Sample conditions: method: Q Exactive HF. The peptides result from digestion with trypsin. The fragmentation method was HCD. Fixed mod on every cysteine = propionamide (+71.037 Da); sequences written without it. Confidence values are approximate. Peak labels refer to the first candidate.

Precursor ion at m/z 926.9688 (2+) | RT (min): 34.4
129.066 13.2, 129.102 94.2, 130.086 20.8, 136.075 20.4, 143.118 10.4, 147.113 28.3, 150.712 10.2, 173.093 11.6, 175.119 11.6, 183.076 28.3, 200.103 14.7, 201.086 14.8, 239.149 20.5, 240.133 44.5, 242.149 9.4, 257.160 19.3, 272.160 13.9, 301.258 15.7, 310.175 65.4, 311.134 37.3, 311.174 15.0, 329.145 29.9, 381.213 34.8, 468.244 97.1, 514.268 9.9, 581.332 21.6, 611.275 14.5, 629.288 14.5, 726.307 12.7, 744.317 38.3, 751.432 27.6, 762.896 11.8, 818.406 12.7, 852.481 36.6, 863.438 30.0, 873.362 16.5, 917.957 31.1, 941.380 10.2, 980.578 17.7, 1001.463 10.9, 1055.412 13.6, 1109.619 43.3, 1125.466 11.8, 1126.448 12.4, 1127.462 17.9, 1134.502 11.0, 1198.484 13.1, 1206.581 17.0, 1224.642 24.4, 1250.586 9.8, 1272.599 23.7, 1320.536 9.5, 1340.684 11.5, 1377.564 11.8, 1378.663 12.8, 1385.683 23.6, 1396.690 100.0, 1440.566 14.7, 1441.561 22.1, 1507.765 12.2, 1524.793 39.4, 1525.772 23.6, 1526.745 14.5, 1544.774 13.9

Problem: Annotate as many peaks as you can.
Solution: 147.113 y_1 +K, 310.175 y_2 +Y, 381.213 y_3 +A, 468.244 y_4 +S, 581.332 y_5 +I, 751.432 y_7 +GL, 852.481 y_8 +T, 980.578 y_9 +K, 1109.619 y_10 +E, 1224.642 y_11 +D, 1396.690 y_13 +GD, 1524.793 y_14 +K, 762.896 y_14²⁺, 201.086 b_2 +EA, 329.145 b_3 +Q, 514.268 b_5 +KG, 629.288 b_6 +D, 744.317 b_7 +D, 873.362 b_8 +E, 1001.463 b_9 +K, 1272.599 b_12 +TGL, 1385.683 b_13 +I, 129.102 y_1-H2O, 130.086 y_1-NH3, 1378.663 y_13-H2O, 1507.765 y_14-NH3, 818.406 y_15-NH3²⁺, 183.076 b_2-H2O, 311.134 b_3-H2O, 611.275 b_6-H2O, 726.307 b_7-H2O, 1526.745 b_15-NH3, 173.093 a_2, 917.957 parent-H2O²⁺, 200.103 internal AQ, 257.160 internal QK, 272.160 internal TGL, 136.075 Imm-Y

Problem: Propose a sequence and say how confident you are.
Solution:
#1 EAQKGDDEKTGLISAYK [99%]

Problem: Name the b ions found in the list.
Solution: b2, b3, b5, b6, b7, b8, b9, b12 and b13.

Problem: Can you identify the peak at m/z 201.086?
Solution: m/z 201.086 = b_2; the first 2 residues (EA), charge 1+.

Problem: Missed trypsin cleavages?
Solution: Missed sites: 2, after K4 and K9.